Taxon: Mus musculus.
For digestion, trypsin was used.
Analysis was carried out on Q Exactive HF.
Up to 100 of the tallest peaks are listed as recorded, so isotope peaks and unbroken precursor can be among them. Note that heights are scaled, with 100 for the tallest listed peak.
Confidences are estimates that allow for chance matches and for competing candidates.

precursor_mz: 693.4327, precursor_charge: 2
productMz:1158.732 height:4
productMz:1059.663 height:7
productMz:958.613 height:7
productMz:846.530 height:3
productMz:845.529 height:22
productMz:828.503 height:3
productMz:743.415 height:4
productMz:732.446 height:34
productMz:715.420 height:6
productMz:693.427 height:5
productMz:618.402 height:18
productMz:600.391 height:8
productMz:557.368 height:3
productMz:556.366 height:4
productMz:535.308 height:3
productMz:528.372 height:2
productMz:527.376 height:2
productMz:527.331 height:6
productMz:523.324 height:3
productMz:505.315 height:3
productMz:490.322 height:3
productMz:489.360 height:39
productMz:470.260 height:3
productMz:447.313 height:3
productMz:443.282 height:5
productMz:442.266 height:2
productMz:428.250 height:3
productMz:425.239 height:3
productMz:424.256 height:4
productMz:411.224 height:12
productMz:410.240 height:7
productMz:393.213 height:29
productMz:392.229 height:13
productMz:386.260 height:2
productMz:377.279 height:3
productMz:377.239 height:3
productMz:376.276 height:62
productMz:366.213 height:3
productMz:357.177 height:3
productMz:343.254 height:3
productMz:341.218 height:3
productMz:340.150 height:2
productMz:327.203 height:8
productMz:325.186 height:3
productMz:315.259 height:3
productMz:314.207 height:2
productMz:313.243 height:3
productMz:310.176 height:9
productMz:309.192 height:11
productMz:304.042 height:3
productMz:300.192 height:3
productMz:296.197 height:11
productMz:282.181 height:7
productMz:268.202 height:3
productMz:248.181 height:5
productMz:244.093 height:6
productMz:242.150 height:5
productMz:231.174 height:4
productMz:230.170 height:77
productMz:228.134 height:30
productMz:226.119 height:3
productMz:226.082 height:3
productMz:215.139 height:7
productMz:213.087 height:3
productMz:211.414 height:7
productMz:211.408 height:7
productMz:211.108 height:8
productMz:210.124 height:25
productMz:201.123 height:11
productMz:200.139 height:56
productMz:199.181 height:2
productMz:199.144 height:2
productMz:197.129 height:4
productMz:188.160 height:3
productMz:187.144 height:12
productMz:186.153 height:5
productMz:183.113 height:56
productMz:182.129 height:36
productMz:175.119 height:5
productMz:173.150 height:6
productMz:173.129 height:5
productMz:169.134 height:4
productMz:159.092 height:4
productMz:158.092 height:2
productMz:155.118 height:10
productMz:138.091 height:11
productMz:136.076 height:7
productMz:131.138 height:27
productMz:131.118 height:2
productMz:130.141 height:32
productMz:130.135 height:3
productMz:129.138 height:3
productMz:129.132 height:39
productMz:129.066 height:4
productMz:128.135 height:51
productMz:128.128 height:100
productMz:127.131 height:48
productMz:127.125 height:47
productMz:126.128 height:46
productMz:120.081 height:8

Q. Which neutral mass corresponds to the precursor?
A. 1384.851 Da, found by subtracting 1.00728 from the m/z and multiplying the difference by 2.

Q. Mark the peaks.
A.
  376.28 y1 +K(+229.16)
  489.36 y2 +L
  618.40 y3 +E
  732.45 y4 +N
  845.53 y5 +L
  958.61 y6 +L
  1059.66 y7 +T
  1158.73 y8 +V
  228.13 b2 +QV
  327.20 b3 +V
  428.25 b4 +T
  600.39 y3-H2O
  715.42 y4-NH3
  828.50 y5-NH3
  210.12 b2-H2O
  211.11 b2-NH3
  309.19 b3-H2O
  310.18 b3-NH3
  410.24 b4-H2O
  411.22 b4-NH3
  523.32 b5-H2O
  200.14 a2
  173.13 internal VT-CO
  183.11 internal VT-H2O
  187.14 internal TL-CO
  197.13 internal TL-H2O
  199.14 internal VV
  201.12 internal VT
  215.14 internal TL
  226.08 internal NE-H2O
  244.09 internal NE
  282.18 internal VVT-H2O
  296.20 internal VTL-H2O
  300.19 internal VVT
  314.21 internal VTL
  341.22 internal LLN
  357.18 internal LNE
  442.27 internal TLLN
  470.26 internal LLNE
  230.17 whole tag
  126.13 reporter ion
  127.13 reporter ion
  127.13 reporter ion
  128.13 reporter ion
  128.14 reporter ion
  129.13 reporter ion
  129.14 reporter ion
  130.14 reporter ion
  130.14 reporter ion
  131.14 reporter ion
  231.17 whole tag iso1
  377.28 y1 iso1
  846.53 y5 iso1

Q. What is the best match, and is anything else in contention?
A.
#1 QVVTLLNELK(+229.16) (high)